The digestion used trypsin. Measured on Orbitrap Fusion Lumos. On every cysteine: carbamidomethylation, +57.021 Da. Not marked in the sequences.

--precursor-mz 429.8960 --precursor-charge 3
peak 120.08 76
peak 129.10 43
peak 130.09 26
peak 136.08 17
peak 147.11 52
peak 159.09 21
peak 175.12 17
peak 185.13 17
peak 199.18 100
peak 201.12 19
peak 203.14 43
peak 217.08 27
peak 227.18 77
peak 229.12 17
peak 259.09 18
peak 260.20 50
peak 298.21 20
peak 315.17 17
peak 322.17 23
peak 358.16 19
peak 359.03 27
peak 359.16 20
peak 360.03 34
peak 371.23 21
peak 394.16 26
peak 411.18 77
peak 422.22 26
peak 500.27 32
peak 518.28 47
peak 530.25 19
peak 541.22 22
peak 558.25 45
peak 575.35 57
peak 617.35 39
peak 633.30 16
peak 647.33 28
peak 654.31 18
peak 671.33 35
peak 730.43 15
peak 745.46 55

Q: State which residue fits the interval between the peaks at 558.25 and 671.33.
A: The gap amounts to 113.08; the matching residue is leucine or isoleucine (L/I) at residue mass 113.08.

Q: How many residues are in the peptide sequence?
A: The peptide is 10 residues long.

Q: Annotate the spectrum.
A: y1 (147.11); y2 (260.20); y4 (518.28); y5 (617.35); y6 (730.43); b3 (411.18); b4 (558.25); b5 (671.33); y1-H2O (129.10); y1-NH3 (130.09); y3-H2O (371.23); y4-H2O (500.27); a4 (530.25); int VEE (358.16); F immonium (120.08)

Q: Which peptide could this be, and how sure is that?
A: {"CLHFLVEELK": "firm"}

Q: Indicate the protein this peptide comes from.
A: Mitofusin-1 (MFN1, Q8IWA4), residues 260 to 269.